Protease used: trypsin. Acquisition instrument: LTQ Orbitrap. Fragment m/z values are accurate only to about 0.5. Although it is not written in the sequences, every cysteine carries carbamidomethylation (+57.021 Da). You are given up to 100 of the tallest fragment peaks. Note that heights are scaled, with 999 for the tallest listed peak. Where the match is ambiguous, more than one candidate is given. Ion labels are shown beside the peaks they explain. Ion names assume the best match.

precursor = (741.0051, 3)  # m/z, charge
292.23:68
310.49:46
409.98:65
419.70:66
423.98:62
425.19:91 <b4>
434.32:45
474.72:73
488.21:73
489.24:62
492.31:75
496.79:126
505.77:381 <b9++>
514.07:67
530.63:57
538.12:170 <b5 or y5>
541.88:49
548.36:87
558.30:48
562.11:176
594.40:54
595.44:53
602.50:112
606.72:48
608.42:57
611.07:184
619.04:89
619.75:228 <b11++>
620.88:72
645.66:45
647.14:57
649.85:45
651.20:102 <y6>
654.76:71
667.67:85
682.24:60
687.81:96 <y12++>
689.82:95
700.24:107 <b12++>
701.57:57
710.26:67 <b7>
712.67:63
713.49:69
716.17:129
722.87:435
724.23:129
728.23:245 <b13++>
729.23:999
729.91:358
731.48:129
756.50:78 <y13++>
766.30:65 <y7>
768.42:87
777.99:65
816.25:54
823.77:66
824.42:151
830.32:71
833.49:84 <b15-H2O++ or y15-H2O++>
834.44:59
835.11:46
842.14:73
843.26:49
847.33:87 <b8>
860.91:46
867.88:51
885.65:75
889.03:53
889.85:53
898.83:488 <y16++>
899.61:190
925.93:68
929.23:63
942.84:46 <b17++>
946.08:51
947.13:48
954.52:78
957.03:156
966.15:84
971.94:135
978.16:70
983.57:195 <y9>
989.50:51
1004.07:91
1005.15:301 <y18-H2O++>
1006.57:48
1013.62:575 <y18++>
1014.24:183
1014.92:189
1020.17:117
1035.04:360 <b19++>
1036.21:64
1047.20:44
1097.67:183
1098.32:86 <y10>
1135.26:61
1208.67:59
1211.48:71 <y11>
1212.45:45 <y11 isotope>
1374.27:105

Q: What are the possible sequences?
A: GHDDLGDHYLDCGDLSNALK(+6.02) - confident, 99%

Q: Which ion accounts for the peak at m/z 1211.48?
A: At m/z 1211.48: y11, corresponding to the last 11 residues (LDCGDLSNALK), charge 1+.

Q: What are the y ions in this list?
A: y6, y7, y9, y10, y11, y12, y13, y16 and y18.

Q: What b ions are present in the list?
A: b4, b7, b8, b9, b11, b12, b13, b17 and b19.